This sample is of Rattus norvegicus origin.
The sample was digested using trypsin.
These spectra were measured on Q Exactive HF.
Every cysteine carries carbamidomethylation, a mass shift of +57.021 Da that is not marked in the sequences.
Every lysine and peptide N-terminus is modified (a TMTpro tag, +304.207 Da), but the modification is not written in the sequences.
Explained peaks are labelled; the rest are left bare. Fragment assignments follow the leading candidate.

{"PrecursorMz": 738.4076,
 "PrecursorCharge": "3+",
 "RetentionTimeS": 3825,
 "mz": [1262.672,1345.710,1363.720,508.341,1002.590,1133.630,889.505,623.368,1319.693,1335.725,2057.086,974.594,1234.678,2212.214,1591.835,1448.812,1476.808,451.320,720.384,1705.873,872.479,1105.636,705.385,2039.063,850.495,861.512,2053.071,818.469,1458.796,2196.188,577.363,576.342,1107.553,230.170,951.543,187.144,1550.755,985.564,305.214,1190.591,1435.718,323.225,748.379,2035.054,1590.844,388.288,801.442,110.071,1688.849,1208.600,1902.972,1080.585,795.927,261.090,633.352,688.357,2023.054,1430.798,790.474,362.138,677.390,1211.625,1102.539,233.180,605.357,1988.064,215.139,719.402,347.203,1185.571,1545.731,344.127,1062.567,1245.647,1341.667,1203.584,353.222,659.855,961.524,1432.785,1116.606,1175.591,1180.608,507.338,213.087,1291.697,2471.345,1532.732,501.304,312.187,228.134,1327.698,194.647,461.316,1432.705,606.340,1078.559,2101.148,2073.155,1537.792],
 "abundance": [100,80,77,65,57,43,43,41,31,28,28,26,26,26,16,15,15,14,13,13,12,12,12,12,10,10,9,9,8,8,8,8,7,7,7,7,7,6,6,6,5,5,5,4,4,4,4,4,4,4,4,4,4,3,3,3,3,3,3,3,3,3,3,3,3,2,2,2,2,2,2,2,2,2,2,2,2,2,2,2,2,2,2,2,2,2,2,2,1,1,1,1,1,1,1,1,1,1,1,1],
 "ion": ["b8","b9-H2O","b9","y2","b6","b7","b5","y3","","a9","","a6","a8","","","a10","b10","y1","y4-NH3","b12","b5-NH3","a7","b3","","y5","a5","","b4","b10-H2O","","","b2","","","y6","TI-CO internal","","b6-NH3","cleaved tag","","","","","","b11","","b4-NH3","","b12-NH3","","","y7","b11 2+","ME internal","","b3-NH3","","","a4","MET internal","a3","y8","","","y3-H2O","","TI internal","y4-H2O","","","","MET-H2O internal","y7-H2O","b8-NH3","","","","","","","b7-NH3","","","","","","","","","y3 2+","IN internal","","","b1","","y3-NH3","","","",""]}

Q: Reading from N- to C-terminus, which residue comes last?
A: K = lysine.

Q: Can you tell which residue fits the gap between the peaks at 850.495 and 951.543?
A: Difference 101.048, in line with threonine (T) (residue mass 101.048).

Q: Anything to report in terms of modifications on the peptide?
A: Yes. To be listed: deamidation on N12.

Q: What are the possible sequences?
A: RDEIAIMETINN(deam)GK, probability 0.99